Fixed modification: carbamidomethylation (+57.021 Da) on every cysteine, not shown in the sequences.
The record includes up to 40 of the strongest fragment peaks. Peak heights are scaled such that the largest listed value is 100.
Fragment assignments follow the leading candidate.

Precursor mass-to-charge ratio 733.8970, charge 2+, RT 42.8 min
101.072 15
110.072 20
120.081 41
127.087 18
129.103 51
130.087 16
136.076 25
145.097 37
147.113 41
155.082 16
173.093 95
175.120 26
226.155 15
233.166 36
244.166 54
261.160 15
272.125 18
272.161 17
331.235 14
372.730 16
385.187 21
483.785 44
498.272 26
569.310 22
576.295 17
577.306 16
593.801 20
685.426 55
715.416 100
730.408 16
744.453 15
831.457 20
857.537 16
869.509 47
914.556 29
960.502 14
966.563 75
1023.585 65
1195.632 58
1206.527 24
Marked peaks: 147.113 y1+ | 685.426 y6+ | 869.509 y8+ | 966.563 y9+ | 483.785 y9++ | 1023.585 y10+ | 1195.632 y12+ | 173.093 b2+ | 272.161 b3+ | 129.103 y1-H2O+ | 130.087 y1-NH3+ | 155.082 b2-H2O+ | 145.097 a2+ | 244.166 a3+ | 272.125 VGD internal | 101.072 Imm-Q
Call: TAVGDGPPSPTIQVK
Estimated confidence: 99%
Formula: C64H107N17O22; Theoretical neutral mass: 1465.7777 Da; Precursor error: +1.2 ppm; Intensity explained: 55%; Bonds covered: 7 of 14

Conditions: Sample organism: Homo sapiens. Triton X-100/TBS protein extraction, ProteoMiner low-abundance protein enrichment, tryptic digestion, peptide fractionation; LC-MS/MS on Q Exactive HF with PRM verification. Frag. method: HCD.